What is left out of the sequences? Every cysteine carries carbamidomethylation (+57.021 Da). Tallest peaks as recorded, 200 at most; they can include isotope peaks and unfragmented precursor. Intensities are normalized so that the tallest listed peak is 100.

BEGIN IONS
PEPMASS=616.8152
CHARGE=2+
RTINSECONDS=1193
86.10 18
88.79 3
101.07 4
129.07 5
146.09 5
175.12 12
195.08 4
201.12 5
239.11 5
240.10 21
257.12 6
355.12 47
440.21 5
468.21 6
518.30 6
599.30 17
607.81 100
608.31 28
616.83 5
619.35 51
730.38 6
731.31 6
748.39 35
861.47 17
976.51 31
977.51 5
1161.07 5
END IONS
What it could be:
* QQDLETTK(gg)R, probability 0.99
Modified residues: a diglycine remnant of ubiquitin on K8 | Matched intensity: 87% | Cleavages seen: 6 of 8 | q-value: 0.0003 | Protein: GEM-interacting protein (Gmip, Q6PGG2) | Residues: 286-294 | Measured neutral mass: 1231.616 Da
Annotation: 86.10 immonium L/I, 101.07 a1, 175.12 y1, 239.11 b2-H2O, 240.10 b2-NH3, 257.12 b2, 355.12 b3-NH3, 468.21 b4-NH3, 518.30 y3, 607.81 parent-H2O²⁺, 608.31 parent-H2O²⁺+i, 619.35 y4, 730.38 y5-H2O, 748.39 y5, 861.47 y6, 976.51 y7, 977.51 y7+i

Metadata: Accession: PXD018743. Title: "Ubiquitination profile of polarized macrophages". Material from Mus musculus was analysed. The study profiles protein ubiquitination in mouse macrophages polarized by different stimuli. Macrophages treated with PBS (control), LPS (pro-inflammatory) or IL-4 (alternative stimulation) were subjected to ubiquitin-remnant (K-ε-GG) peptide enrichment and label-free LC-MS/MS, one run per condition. Recorded for this sample: material: macrophages; treatment: vehicle (PBS); extract: K-ε-GG ubiquitin remnant peptide enrichment. Digestion was done with trypsin. Spectra were acquired by HCD fragmentation; the instrument was Q Exactive.